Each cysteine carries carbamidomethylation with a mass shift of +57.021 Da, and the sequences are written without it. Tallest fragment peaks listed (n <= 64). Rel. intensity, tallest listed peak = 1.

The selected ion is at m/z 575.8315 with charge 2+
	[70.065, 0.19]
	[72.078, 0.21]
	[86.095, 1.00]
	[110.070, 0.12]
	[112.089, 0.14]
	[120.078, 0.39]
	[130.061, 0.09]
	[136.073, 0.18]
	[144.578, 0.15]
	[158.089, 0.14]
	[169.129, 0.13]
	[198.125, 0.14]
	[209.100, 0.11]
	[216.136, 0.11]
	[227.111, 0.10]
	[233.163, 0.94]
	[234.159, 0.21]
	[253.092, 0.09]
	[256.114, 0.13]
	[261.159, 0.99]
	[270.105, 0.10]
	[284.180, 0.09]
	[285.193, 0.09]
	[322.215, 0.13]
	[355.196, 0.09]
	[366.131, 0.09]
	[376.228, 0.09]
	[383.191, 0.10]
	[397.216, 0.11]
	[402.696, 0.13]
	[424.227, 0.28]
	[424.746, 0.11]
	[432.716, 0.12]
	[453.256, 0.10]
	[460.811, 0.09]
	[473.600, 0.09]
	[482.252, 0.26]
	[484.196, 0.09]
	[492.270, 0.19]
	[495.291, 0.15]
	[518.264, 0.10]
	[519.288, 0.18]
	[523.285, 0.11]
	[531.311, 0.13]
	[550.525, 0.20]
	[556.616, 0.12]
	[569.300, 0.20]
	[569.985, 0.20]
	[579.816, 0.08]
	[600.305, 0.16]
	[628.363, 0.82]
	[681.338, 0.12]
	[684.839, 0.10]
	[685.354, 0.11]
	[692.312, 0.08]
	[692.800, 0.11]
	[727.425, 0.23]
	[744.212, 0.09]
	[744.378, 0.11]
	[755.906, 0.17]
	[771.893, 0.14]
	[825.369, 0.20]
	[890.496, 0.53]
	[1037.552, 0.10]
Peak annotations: y5 531.311, y6 +P 628.363, y7 +V 727.425, y8 +Y 890.496, y9 +F 1037.552, y9 2+ 519.288, b2 +IF 261.159, b3 +Y 424.227, b4 +V 523.285, a2 233.163, a4 495.291, int PGD 270.105, int PGDI 383.191, Imm-P 70.065, Imm-V 72.078, Imm-L/I 86.095, Imm-F 120.078, Imm-Y 136.073
Candidate sequences:
* IFYVPGDIVK (secure)
Modifications: none; Formula: C57H87N11O14; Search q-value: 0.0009; Source protein: Dihydrolipoamide acetyltransferase component of pyruvate dehydrogenase complex (L484_007206, W9S1D3); Precursor neutral mass: 1149.648 Da; Order not fixed by the main ion series: G6-K10

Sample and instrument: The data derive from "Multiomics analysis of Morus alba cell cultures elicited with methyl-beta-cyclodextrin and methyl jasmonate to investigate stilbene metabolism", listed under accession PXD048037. The sample was prepared from Morus alba. Sample details: material: suspension culture cells; extract: total protein, phenol extraction, tryptic digest; time: 24 h. Protein cleavage by trypsin. The measurements used 6550 iFunnel Q-TOF LC/MS as the mass spectrometer and CID for fragmentation.